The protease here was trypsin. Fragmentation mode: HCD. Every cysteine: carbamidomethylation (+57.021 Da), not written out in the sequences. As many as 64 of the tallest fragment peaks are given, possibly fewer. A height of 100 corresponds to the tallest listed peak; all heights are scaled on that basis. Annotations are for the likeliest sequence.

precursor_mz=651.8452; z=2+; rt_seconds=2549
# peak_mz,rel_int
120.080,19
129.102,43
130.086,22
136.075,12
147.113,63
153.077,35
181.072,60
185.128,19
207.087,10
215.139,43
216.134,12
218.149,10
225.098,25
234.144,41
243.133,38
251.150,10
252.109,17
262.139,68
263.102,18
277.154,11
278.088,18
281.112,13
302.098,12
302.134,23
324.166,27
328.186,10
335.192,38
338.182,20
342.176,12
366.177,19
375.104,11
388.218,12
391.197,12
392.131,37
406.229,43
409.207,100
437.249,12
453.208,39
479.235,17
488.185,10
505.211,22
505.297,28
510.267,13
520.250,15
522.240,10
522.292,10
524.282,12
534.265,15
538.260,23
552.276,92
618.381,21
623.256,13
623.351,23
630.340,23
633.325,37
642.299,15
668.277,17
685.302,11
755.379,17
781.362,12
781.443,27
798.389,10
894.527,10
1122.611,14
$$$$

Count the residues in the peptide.
11 amino acid residues.

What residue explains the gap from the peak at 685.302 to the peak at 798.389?
Peak-to-peak difference 113.087; matches leucine or isoleucine (L/I), residue mass 113.084.

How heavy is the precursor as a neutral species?
Taking the proton mass 1.00728 off the m/z and then multiplying by 2 gives 1301.676 Da.

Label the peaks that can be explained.
147.113 [y1]; 181.072 [b1]; 129.102 [y1-H2O]; 406.229 [y4]; 234.144 [y2]; 335.192 [y3]; 392.131 [b3-NH3]; 153.077 [a1]; 505.297 [y5]; 781.443 [y7]; 505.211 [b4-NH3]; 130.086 [y1-NH3]; 618.381 [y6]; 278.088 [b2-NH3]; 668.277 [b5-NH3]; 1122.611 [y10]; 388.218 [y4-H2O]; 342.176 [internal NNL]; 136.075 [Y immonium]; 216.134 [y2-H2O]; 781.362 [b6-NH3]; 391.197 [internal NLY]; 685.302 [b5]; 522.240 [b4]; 798.389 [b6]; 894.527 [y8]

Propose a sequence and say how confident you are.
#1 (carb)-HNNLYLVATSK - near certain

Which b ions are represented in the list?
b1, b4, b5 and b6.